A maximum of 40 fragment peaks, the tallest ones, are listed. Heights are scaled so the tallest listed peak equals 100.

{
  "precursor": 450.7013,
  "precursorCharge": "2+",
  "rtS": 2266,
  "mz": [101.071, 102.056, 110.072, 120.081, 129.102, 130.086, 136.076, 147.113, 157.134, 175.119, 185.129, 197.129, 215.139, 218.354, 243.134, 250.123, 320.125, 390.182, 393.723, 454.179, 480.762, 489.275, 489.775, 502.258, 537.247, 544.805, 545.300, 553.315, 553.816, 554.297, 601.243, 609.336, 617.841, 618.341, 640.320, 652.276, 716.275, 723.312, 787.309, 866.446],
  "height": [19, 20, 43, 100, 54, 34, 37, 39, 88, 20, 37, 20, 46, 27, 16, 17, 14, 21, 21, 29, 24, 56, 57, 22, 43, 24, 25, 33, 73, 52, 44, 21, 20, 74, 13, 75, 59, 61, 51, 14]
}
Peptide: IADFGM[Oxidation]CK
Match probability: 50%
Other candidates: LADFGM[Oxidation]CK [50%]
Leucine and isoleucine cannot be told apart here.
Identified fragments for the first candidate: 120.081 = imm(F), 129.102 = y1-H2O, 130.086 = y1-NH3, 147.113 = y1, 157.134 = a2, 185.129 = b2, 250.123 = y2, 320.125 = internal-DFG, 390.182 = y4-CH4SO, 454.179 = y4, 537.247 = y5-CH4SO, 601.243 = y5, 652.276 = y6-CH4SO, 716.275 = y6, 723.312 = y7-CH4SO, 787.309 = y7

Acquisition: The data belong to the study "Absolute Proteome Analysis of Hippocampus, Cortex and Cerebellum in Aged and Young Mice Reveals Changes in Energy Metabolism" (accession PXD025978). Biological source: Mus musculus. Sample conditions: strain: C57BL/10J; extract: SDS lysate, MED FASP LysC and trypsin digest. Enzyme used for proteolysis: trypsin. Recorded with HCD fragmentation (instrument: Q Exactive HF).